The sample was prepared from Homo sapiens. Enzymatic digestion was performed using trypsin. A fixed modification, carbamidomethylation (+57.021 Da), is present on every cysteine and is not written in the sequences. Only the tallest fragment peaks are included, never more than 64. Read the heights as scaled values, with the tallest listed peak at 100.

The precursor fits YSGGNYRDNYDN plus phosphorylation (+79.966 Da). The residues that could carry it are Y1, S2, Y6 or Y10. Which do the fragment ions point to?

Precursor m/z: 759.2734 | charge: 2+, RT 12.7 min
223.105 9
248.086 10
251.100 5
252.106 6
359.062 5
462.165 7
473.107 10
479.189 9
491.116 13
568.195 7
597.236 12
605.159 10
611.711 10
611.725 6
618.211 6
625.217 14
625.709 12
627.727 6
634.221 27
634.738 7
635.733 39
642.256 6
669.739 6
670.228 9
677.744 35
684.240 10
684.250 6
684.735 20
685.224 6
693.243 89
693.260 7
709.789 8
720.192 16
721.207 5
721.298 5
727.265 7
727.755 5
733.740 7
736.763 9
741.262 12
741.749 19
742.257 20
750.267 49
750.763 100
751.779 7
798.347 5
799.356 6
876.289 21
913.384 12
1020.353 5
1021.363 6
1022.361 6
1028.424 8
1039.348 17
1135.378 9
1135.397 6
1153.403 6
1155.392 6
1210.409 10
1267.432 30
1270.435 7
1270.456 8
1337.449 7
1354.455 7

The modification lies on Y10, hence YSGGNYRDNY(ph)DN. Y10, not Y6, is consistent with y3 at 491.116, y5 at 720.192 and y6 at 876.289. The evidence from y10++ at 634.221, y6 at 876.289 and y10 at 1267.432 fits Y10 and not S2. ion(s): y10++ at 634.221, y11++ at 677.744 and y10 at 1267.432 | fits: Y10 | does not fit: Y1.

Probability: 99%
Explained peaks: y2 +DN at 248.09, y3 +Y(ph) at 491.12, y4 +N at 605.16, y5 +D at 720.19, y6 +R at 876.29, y7 +Y at 1039.35, y8 +N at 1153.40, y9 +G at 1210.41, y10 +G at 1267.43, y10++ at 634.22, y11 +S at 1354.46, y11++ at 677.74, b2 +YS at 251.10, b5 +GGN at 479.19, b6 +Y at 642.26, b7 +R at 798.35, b8 +D at 913.38, b10 +NY(ph) at 1270.46, b10++ at 635.73, b11++ +D at 693.24, y3-H2O at 473.11, y8-H2O at 1135.38, y8-H2O++ at 568.20, y10-NH3++ at 625.71, y11-NH3 at 1337.45, b5-NH3 at 462.17, b6-NH3 at 625.22, b11-H2O++ at 684.24, b11-NH3++ at 684.74, a2 at 223.11, prec-H2O++ at 750.27, prec-NH3++ at 750.76, int Y(ph)D at 359.06